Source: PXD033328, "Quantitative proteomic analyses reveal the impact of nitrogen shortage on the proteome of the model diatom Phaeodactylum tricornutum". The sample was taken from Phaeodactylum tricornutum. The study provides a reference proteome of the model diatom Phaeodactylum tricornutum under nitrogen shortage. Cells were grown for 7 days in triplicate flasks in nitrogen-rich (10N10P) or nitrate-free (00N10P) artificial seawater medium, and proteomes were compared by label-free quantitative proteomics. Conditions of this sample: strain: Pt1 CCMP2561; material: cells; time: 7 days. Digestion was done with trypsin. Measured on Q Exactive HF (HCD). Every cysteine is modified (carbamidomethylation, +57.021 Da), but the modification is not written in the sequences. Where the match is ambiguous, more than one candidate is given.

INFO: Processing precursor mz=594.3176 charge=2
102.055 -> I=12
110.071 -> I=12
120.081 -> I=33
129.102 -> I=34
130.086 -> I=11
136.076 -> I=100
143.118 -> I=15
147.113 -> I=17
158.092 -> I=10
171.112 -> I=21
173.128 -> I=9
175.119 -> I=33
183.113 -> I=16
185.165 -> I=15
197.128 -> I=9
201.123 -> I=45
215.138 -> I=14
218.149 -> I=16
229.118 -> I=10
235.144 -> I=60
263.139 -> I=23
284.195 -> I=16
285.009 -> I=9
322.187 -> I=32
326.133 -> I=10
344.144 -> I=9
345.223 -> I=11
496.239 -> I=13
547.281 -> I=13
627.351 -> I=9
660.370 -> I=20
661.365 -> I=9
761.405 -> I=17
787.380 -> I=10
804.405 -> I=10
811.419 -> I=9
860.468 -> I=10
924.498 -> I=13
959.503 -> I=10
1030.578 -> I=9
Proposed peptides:
1. EVDALLSDVAR	0.99
PTMs: none
Molecular formula: C50H86N14O19
Calculated mass: 1186.6194 Da
Precursor mass error: +1.1 ppm
Intensity explained: 24%
Backbone bonds with an ion: 6 of 10
Protein's organism: Phaeodactylum tricornutum
Residues whose order the peaks leave open: E1-V2, A4-L5, S7-D8, V9-A10
What each peak is: y1 +R 175.119 | y3 +VA 345.223 | y5 +SD 547.281 | y6 +L 660.370 | y9 +DAL 959.503 | b2 +EV 229.118 | b3 +D 344.144 | y1-17 158.092 | b3-18 326.133 | a1 102.055 | a2 201.123